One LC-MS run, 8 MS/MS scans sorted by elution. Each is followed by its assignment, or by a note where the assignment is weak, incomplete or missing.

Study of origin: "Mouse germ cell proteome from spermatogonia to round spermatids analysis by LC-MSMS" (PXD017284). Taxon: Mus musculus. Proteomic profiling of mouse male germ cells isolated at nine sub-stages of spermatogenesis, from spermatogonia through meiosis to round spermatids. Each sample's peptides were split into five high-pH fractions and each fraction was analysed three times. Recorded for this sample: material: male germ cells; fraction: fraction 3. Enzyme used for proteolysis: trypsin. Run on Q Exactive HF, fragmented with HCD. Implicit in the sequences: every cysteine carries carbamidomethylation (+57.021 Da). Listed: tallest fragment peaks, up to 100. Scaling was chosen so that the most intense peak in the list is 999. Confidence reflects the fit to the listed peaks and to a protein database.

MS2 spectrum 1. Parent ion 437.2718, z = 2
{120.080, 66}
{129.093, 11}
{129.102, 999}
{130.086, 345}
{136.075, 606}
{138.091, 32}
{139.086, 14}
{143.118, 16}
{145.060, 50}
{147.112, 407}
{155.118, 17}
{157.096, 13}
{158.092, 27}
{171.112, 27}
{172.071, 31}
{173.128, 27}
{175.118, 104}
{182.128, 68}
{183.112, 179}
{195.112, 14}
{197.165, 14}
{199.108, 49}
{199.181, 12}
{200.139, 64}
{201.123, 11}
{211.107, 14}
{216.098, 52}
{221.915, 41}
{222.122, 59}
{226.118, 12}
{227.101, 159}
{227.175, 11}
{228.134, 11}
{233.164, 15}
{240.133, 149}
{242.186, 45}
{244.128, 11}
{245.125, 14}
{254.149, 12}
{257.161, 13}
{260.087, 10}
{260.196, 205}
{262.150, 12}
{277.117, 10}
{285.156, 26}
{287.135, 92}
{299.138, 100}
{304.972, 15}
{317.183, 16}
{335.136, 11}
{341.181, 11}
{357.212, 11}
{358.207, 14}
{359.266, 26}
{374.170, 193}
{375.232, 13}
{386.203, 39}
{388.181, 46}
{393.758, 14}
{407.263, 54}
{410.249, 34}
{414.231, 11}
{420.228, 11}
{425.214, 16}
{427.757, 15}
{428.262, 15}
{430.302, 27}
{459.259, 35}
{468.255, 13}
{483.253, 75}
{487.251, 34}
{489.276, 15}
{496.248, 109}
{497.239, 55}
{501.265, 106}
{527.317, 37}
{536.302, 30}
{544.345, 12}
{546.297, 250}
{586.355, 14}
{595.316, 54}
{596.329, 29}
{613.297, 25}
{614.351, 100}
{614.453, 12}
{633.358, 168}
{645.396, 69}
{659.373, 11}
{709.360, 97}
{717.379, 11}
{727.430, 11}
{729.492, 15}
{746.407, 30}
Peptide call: SGDKLILK
Probability correct: 0.99
Error: -4.7 ppm
Observed mass: 872.529 Da
Fragment annotation:
- 147.11: y1
- 260.20: y2
- 614.45: y5
- 393.76: y7^2
- 145.06: b2
- 260.09: b3
- 388.18: b4
- 501.27: b5
- 614.35: b6
- 727.43: b7
- 129.10: y1-H2O
- 130.09: y1-NH3
- 242.19: y2-H2O
- 483.25: b5-H2O
- 586.36: a6
- 357.21: internal DKL
- 414.23: internal GDKL

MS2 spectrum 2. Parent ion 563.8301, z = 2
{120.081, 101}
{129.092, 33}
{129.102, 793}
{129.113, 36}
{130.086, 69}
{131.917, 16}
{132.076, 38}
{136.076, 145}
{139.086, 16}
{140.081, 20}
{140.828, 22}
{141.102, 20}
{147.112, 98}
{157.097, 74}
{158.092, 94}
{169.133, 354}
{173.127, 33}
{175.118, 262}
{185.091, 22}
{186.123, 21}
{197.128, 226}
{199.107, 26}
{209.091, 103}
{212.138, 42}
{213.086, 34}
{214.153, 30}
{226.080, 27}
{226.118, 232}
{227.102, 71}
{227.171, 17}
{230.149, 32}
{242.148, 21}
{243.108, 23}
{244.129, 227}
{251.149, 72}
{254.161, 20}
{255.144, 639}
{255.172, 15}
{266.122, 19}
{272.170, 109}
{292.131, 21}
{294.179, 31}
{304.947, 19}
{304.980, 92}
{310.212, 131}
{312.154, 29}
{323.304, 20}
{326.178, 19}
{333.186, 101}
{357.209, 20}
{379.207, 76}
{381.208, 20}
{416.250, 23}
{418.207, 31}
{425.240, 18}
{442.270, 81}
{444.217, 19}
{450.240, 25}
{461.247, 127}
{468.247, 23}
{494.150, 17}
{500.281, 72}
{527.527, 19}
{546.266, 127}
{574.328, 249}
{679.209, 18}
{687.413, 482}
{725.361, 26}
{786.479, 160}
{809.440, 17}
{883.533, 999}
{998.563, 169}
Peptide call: KDPVLLQGTR
Probability correct: 0.99
Error: -4.4 ppm
Observed mass: 1125.646 Da
Fragment annotation:
- 175.12: y1
- 333.19: y3
- 461.25: y4
- 574.33: y5
- 687.41: y6
- 786.48: y7
- 883.53: y8
- 442.27: y8^2
- 998.56: y9
- 244.13: b2
- 158.09: y1-NH3
- 444.22: y4-NH3
- 226.12: b2-H2O
- 227.10: b2-NH3
- 169.13: internal PV-CO
- 185.09: internal DP-CO
- 197.13: internal PV
- 213.09: internal DP
- 214.15: internal LQ-CO
- 242.15: internal LQ
- 310.21: internal PVL
- 312.15: internal DPV
- 425.24: internal DPVL
- 129.11: immonium R

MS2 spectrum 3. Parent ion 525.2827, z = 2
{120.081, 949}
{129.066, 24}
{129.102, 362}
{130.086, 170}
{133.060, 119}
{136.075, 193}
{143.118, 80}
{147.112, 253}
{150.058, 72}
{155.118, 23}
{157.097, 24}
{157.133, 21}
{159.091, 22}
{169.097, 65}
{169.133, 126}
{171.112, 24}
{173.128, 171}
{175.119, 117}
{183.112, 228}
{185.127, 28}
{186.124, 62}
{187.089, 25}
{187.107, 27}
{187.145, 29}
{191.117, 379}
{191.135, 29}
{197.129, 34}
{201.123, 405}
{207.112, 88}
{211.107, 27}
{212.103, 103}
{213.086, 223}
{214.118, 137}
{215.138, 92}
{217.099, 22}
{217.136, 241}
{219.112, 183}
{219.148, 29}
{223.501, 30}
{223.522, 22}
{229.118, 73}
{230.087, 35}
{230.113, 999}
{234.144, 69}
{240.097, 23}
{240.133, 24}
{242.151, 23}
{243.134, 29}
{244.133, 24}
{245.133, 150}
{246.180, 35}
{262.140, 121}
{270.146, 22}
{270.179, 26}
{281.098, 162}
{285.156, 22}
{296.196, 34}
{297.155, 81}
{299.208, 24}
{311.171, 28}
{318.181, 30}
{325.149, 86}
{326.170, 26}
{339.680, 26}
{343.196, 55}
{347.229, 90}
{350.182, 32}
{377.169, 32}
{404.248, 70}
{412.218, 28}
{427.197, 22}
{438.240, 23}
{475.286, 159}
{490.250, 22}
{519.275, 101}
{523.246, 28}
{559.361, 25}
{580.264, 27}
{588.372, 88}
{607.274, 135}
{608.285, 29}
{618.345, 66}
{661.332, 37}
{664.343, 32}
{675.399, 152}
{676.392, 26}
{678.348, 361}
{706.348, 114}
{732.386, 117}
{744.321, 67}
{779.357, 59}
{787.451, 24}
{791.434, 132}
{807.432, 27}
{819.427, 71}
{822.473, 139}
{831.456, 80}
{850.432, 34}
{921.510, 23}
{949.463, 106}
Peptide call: AFVNVGDLSK
Probability correct: 0.98
Error: -4.2 ppm
Observed mass: 1048.551 Da
Fragment annotation:
- 147.11: y1
- 234.14: y2
- 347.23: y3
- 519.28: y5
- 618.35: y6
- 732.39: y7
- 831.46: y8
- 219.11: b2
- 318.18: b3
- 129.10: y1-H2O
- 130.09: y1-NH3
- 191.12: a2
- 120.08: immonium F

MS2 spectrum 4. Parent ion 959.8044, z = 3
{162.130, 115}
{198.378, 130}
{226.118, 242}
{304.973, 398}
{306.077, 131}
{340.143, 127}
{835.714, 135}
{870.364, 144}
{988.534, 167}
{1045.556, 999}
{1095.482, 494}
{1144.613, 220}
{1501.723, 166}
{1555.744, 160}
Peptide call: AMHAPSTSSPQPLAGGNEVGPSTQLSSLR
Probability correct: 0.60
Runners-up: anything else (confidence 0.40)
Observed mass: 2876.391 Da
Fragment annotation:
- 988.53: y9
- 1045.56: y10
- 1144.61: y11
- 1501.72: y15
- 340.14: b3
- 870.36: b9
- 1095.48: b11
- 1555.74: y16-NH3
- 226.12: internal PQ

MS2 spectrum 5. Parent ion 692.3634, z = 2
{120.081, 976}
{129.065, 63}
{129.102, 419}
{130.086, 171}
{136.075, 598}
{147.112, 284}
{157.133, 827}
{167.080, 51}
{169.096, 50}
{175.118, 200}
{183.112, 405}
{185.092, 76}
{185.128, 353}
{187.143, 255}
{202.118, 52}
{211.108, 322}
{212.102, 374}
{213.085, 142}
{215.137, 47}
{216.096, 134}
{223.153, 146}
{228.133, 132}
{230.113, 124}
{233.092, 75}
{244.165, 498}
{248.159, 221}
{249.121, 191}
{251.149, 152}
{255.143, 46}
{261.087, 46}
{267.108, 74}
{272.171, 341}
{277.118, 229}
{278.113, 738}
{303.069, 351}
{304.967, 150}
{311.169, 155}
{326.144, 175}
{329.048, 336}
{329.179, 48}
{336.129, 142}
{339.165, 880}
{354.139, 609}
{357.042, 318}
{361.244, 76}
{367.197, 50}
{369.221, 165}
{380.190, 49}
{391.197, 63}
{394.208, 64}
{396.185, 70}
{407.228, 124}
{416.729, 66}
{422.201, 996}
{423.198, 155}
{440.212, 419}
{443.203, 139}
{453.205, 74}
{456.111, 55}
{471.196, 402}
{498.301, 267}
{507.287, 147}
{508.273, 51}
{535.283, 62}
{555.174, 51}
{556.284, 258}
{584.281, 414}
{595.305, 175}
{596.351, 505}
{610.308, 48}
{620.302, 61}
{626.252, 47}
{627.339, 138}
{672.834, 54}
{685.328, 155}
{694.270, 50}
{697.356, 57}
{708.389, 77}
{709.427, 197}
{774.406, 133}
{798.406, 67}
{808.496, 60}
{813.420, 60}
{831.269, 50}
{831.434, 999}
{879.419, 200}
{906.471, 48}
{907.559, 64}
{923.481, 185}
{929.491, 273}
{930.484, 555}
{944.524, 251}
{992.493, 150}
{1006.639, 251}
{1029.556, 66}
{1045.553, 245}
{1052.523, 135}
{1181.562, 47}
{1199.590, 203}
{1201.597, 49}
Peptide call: [Gln->pyro-Glu]-QVQTIGFEHITK
Probability correct: 0.99
Error: -5.2 ppm
Observed mass: 1382.712 Da
Fragment annotation:
- 147.11: y1
- 248.16: y2
- 361.24: y3
- 498.30: y4
- 627.34: y5
- 774.41: y6
- 831.43: y7
- 944.52: y8
- 1045.55: y9
- 211.11: b2
- 339.17: b3
- 440.21: b4
- 610.31: b6
- 129.10: y1-H2O
- 130.09: y1-NH3
- 813.42: y7-H2O
- 422.20: b4-H2O
- 535.28: b5-H2O
- 183.11: a2
- 311.17: a3
- 329.18: internal VQT
- 380.19: internal EHI
- 471.20: internal GFEH
- 120.08: immonium F

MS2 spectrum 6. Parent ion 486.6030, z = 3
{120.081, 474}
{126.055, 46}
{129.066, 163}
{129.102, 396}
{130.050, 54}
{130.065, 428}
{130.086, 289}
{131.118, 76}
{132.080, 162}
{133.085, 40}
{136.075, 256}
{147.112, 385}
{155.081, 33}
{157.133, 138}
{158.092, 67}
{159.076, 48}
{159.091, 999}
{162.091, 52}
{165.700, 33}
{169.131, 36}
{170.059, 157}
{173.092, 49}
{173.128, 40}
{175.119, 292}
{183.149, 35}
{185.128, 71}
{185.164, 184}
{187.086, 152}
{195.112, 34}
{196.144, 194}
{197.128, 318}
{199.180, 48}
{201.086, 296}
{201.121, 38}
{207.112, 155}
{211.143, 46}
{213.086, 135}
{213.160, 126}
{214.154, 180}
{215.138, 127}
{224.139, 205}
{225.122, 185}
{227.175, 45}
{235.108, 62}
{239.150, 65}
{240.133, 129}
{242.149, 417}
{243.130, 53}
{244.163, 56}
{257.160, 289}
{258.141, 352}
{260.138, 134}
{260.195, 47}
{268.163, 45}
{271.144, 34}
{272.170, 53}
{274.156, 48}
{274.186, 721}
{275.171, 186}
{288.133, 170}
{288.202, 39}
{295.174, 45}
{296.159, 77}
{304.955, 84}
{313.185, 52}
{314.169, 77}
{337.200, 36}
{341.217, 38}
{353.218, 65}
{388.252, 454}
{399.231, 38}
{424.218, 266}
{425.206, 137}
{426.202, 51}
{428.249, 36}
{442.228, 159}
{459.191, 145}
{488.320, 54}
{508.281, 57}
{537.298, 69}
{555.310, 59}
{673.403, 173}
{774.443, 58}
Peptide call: QLAELETWVLQK
Probability correct: 0.99
Error: -3.7 ppm
Observed mass: 1456.787 Da
Fragment annotation:
- 147.11: y1
- 275.17: y2
- 388.25: y3
- 244.16: y4^2
- 673.40: y5
- 337.20: y5^2
- 774.44: y6
- 242.15: b2
- 313.19: b3
- 442.23: b4
- 555.31: b5
- 129.10: y1-H2O
- 130.09: y1-NH3
- 257.16: y2-H2O
- 258.14: y2-NH3
- 224.14: b2-H2O
- 225.12: b2-NH3
- 295.17: b3-H2O
- 296.16: b3-NH3
- 424.22: b4-H2O
- 425.21: b4-NH3
- 537.30: b5-H2O
- 214.15: a2
- 314.17: internal LAE
- 341.22: internal VLQ
- 159.09: immonium W

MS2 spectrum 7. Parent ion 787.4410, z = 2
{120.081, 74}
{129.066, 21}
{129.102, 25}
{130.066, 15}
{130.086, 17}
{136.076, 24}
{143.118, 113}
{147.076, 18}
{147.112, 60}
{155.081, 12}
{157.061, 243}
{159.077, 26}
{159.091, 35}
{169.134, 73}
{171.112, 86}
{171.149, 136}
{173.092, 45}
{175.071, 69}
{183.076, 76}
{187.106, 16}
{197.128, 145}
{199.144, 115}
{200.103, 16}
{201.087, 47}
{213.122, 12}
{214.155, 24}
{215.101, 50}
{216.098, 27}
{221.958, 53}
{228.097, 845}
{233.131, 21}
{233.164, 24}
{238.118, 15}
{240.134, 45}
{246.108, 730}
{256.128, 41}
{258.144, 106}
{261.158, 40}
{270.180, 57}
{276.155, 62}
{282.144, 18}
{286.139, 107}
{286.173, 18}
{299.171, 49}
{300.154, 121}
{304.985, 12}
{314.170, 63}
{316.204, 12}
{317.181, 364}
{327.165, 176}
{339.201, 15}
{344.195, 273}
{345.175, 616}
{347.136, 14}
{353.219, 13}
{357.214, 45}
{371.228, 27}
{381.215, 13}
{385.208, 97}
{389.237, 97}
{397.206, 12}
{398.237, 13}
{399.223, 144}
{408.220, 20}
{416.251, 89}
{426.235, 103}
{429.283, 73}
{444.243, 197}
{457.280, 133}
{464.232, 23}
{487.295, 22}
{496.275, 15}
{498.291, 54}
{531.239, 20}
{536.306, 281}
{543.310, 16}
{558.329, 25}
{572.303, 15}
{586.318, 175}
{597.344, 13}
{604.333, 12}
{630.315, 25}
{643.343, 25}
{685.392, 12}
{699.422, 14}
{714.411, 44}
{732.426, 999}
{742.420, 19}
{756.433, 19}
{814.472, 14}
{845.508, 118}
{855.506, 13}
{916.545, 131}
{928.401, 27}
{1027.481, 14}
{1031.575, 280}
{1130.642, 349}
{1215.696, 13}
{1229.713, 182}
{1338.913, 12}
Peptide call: SSAVVVDAIPVFLEK
Probability correct: 0.99
Error: -5.6 ppm
Observed mass: 1572.867 Da
Fragment annotation:
- 147.11: y1
- 276.16: y2
- 389.24: y3
- 536.31: y4
- 732.43: y6
- 845.51: y7
- 916.55: y8
- 1031.58: y9
- 1130.64: y10
- 1229.71: y11
- 175.07: b2
- 246.11: b3
- 345.18: b4
- 444.24: b5
- 543.31: b6
- 129.10: y1-H2O
- 130.09: y1-NH3
- 258.14: y2-H2O
- 371.23: y3-H2O
- 714.41: y6-H2O
- 157.06: b2-H2O
- 228.10: b3-H2O
- 327.17: b4-H2O
- 426.24: b5-H2O
- 147.08: a2
- 317.18: a4
- 416.25: a5
- 143.12: internal AV-CO
- 159.08: internal SA
- 169.13: internal PV-CO
- 171.11: internal AV
- 171.15: internal VV-CO
- 187.11: internal VD-CO
- 197.13: internal PV
- 199.14: internal VV
- 215.10: internal VD
- 233.16: internal FL-CO
- 261.16: internal FL
- 270.18: internal AVV
- 286.14: internal VDA
- 300.15: internal DAI
- 314.17: internal VVD
- 344.20: internal PVF
- 357.21: internal SAVV
- 385.21: internal VVDA
- 397.21: internal DAIP
- 399.22: internal VDAI
- 457.28: internal IPVF
- 586.32: internal PVFLE
- 120.08: immonium F
Apparently also in the isolation window: M[Oxidation]LPTIIADNAGYDSADLVAQLR/3 at m/z 788.40, with y4 487.30, b6 685.39, b7 756.43, y7 814.47

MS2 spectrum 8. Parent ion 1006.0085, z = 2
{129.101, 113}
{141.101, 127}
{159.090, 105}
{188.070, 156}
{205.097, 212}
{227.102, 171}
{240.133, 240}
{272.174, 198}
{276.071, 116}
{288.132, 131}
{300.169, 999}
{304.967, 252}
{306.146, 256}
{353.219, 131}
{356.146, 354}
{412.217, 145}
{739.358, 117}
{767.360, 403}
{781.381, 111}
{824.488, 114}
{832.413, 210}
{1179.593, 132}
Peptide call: IWIPEEPSQVPAALSSTW
Probability correct: 0.60
Runners-up: anything else (confidence 0.40)
Observed mass: 2010.002 Da
Fragment annotation:
- 205.10: y1
- 306.15: y2
- 832.41: y8
- 300.17: b2
- 1179.59: b10
- 288.13: y2-H2O
- 272.17: a2
- 227.10: internal PE
- 240.13: internal PAA
- 353.22: internal PAAL
- 356.15: internal PEE
- 412.22: internal PSQV
- 159.09: immonium W